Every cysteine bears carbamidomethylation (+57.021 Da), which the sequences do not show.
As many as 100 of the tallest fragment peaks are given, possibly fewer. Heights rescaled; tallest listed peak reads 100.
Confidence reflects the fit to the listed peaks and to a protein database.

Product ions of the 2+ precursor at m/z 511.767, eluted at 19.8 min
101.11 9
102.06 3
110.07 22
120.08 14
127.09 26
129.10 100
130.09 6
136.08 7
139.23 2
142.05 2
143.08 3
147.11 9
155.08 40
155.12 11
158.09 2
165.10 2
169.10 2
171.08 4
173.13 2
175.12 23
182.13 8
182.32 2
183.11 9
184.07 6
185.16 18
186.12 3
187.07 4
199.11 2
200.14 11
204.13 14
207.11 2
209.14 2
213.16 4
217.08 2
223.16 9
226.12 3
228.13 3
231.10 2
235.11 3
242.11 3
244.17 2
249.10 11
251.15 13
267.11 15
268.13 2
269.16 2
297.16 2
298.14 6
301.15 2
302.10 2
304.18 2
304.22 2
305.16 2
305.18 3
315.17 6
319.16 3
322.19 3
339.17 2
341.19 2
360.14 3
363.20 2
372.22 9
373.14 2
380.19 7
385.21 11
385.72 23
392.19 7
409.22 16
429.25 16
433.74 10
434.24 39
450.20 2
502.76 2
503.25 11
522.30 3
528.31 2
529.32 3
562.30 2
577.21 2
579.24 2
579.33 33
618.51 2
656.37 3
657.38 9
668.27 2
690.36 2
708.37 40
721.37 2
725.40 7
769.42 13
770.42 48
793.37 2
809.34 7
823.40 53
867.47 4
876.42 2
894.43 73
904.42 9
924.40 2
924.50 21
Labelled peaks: 175.12 y_1 +R; 322.19 y_2 +F; 409.22 y_3 +S; 522.30 y_4 +I; 579.33 y_5 +G; 708.37 y_6 +E; 823.40 y_7 +D; 894.43 y_8 +A; 200.14 b_2 +KA; 315.17 b_3 +D; 158.09 y_1-NH3; 304.18 y_2-H2O; 305.16 y_2-NH3; 392.19 y_3-NH3; 562.30 y_5-NH3; 690.36 y_6-H2O; 876.42 y_8-H2O; 182.13 b_2-H2O; 183.11 b_2-NH3; 297.16 b_3-H2O; 298.14 b_3-NH3; 242.11 b_5-H2O++; 101.11 a_1; 502.76 parent-H2O++; 503.25 parent-NH3++; 302.10 int(DEG); 373.14 int(ADEG); 102.06 Imm-E; 120.08 Imm-F
Shortlist:
#1 KADEGISFR, probability 0.99
Elemental formula: C44H71N13O15; Share of listed intensity explained: 36%; Cleavages seen: 8 of 8; Protein: Peroxiredoxin-1 (PRDX1, Q06830); Termini: one end was not made by the enzyme; Order not shown by the fragments: none

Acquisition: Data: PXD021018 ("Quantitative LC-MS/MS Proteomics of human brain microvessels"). The sample was obtained from Homo sapiens. Brain microvessel protein solubilised with sodium deoxycholate, FASP digestion with Lys-C and trypsin, C18 desalting; 180 min reversed-phase gradient on UltiMate 3000 nanoLC coupled to Q Exactive HF, positive mode data-dependent acquisition. The sample: material: brain microvessels; extract: tryptic peptides (FASP). The protease here was trypsin. Mass spectrometer Q Exactive HF, fragmentation HCD.